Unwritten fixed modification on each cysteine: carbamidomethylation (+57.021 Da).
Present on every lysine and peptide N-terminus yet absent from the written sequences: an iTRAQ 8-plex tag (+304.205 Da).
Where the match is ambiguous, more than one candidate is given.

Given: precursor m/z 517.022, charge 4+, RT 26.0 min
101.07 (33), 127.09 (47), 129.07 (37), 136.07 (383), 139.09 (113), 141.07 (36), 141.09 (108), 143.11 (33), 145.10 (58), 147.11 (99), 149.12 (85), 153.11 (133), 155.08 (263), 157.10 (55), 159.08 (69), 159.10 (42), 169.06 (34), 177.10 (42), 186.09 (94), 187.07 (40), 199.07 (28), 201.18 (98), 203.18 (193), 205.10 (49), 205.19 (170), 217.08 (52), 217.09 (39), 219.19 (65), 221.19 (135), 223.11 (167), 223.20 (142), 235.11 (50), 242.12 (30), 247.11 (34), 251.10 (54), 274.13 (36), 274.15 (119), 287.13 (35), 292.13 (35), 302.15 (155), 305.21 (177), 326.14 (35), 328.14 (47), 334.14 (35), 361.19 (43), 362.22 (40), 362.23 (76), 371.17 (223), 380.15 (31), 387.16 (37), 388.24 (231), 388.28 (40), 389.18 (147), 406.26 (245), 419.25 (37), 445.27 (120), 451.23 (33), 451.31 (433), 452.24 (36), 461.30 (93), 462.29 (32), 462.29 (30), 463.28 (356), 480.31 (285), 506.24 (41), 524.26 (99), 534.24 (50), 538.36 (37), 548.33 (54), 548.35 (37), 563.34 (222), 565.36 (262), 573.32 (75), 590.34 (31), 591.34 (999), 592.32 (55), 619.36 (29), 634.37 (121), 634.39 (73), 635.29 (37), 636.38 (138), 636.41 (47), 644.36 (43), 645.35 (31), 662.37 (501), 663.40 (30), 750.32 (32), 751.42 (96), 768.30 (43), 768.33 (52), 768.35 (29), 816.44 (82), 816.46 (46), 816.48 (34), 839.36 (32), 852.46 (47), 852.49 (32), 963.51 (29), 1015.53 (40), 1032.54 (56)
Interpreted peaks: 451.31 is y1, 565.36 is y2, 751.42 is y4, 852.46 is y5, 1015.53 is y6, 406.26 is b1, 463.28 is b2, 591.34 is b3, 662.37 is b4, 816.44 is b6, 963.51 is b7, 548.33 is y2-NH3, 619.36 is y3-NH3, 445.27 is b2-H2O, 573.32 is b3-H2O, 644.36 is b4-H2O, 645.35 is b4-NH3, 1032.54 is b8-H2O, 563.34 is a3, 127.09 is internal PG-CO, 155.08 is internal PG, 159.08 is internal DA-CO, 177.10 is internal GF-CO, 187.07 is internal DA, 205.10 is internal GF, 217.08 is internal TD, 389.18 is internal PGFS, 101.07 is immonium Q, 136.07 is immonium Y, 305.21 is tag ion
Proposed peptides: {"TGQAPGFSYTDANK": "99%"}
Mods: only the fixed ones
Molecular formula: C77[13C]14H141N23[15N]2O29
Calculated mass: 2064.0737 Da
Share of listed intensity explained: 50%
Backbone bonds with an ion: 11 of 13
Precursor neutral mass: 2064.059 Da
Order taken from the database: P5-G6, D11-A12

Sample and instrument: Sample from Felis catus. Sample conditions: time: 7 days post-infection. The protease here was trypsin. Tandem mass spectra were obtained on TripleTOF 5600.